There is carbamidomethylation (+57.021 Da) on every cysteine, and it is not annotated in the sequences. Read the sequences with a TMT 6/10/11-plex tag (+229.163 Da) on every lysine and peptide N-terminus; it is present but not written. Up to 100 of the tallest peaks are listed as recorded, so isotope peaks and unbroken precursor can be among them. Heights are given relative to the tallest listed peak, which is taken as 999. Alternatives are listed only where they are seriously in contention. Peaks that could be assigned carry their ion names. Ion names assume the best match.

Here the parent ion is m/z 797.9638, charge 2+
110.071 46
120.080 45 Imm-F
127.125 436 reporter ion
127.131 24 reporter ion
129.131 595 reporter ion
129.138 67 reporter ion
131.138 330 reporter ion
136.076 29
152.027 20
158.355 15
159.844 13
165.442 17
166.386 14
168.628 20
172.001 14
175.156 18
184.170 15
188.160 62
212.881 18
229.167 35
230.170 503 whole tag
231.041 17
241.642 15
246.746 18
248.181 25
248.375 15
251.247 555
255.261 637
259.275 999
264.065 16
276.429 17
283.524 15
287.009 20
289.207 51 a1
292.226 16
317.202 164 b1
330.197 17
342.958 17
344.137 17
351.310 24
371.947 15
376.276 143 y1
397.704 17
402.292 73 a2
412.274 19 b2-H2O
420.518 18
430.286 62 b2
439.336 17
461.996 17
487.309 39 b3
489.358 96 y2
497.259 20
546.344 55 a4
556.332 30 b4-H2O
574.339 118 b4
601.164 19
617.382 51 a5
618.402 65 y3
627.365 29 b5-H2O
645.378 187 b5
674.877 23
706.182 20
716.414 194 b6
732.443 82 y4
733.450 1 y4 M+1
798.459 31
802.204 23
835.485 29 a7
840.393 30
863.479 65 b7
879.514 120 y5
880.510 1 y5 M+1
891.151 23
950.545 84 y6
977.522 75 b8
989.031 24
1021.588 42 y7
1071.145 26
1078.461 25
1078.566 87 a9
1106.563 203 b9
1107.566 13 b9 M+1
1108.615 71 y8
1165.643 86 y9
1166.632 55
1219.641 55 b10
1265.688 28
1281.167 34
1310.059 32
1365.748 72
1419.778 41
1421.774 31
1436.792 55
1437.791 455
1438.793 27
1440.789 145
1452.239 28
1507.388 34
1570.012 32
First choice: SIGSAAFNELK, 0.99
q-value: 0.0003 | Neutral mass: 1593.913 Da

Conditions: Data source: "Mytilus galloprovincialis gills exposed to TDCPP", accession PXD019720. The sample originates from Mytilus galloprovincialis. Recorded for this sample: run type: fraction series; material: gills; mixed conditions: control, solvent control (acetone) and TDCPP 10 µg/L at 7 and 28 days; extract: high pH reversed-phase peptide fraction; fraction: fraction 6. Proteins were subjected to digestion with trypsin. Note that the instrument was LTQ Orbitrap Elite.